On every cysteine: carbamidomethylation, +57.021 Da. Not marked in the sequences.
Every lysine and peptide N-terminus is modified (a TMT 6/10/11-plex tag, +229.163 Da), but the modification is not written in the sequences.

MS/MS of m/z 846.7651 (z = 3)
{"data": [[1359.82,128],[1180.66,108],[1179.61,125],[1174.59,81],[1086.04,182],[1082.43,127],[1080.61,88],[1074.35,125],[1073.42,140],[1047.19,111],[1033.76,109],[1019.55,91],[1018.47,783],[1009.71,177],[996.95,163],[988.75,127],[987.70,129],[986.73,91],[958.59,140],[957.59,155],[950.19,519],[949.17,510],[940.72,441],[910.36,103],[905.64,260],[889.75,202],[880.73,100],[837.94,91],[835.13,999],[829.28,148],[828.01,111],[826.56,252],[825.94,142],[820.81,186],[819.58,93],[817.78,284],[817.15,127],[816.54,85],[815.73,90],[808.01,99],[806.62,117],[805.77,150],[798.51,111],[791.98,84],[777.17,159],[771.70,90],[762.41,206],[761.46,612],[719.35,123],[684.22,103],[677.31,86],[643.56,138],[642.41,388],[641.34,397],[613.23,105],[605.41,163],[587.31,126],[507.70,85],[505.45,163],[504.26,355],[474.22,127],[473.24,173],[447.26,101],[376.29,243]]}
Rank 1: ITM[Oxidation]GLPVGACIN[Deamidated]CADNTGAK
Probability correct: 0.80
Could also be: something unlisted (0.20)
Neutral mass: 2537.273 Da
Interpreted peaks: 376.29 (y1); 447.26 (y2); 504.26 (y3); 605.41 (y4); 719.35 (y5); 905.64 (y7); 889.75 (y15^2); 761.46 (b5); 957.59 (b7); 910.36 (b15^2); 1018.47 (b17^2); 505.45 (y3+i); 762.41 (b5+i)

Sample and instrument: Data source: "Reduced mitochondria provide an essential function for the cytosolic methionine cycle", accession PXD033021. Biological source: Paratrimastix pyriformis. Sample conditions: material: cells; tmt channels: differential centrifugation subcellular fractions (LOPIT). The protease used was trypsin. The instrument was Orbitrap Fusion, and the fragmentation method was CID. Fragment m/z values are accurate only to about 0.5.